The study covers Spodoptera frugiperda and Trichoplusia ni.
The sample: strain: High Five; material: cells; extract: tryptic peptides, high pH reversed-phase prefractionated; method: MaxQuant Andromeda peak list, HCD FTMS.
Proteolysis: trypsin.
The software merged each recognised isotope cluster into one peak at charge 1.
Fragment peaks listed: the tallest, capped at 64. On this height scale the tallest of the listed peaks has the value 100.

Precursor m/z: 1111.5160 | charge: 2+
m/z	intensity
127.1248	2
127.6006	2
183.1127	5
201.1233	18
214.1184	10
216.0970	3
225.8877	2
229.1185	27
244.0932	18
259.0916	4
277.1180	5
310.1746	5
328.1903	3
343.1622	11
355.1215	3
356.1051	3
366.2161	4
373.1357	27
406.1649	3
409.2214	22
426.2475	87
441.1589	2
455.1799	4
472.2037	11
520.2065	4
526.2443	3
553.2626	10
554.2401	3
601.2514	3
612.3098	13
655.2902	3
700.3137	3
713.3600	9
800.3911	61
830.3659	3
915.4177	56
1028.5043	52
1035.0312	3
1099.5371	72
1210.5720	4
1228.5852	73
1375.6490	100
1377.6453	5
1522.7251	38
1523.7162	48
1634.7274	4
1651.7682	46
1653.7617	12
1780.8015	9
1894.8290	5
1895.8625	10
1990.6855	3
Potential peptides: {"EVVNEEFFEALDSTGEPGPR": 0.99}
Modifications: none
Error: -0.0 ppm
Bond coverage: 14 of 19
Protein's organism: Trichoplusia ni
Observed mass: 2221.017 Da
Stretches of unproven order: E1-V2, G15-E16, P17-R20
Ion assignments: y4 = 426.2475 | y6 = 612.3098 | y7 = 713.3600 | y8 = 800.3911 | y9 = 915.4177 | y10 = 1028.5043 | y11 = 1099.5371 | y12 = 1228.5852 | y13 = 1375.6490 | y14 = 1522.7251 | y15 = 1651.7682 | y16 = 1780.8015 | y17 = 1894.8290 | b2 = 229.1185 | b3 = 328.1903 | b6 = 700.3137 | y4-NH3 = 409.2214 | y12-H2O = 1210.5720 | y15-NH3 = 1634.7274 | b3-H2O = 310.1746 | b5-H2O = 553.2626 | b5-NH3 = 554.2401 | b7-NH3 = 830.3659 | a2 = 201.1233 | internal VN = 214.1184 | internal NE-CO = 216.0970 | internal NE = 244.0932 | internal EE = 259.0916 | internal EF = 277.1180 | internal VNE = 343.1622 | internal NEE = 373.1357 | internal VNEE = 472.2037 | internal NEEF = 520.2065 | y14 isotope = 1523.7162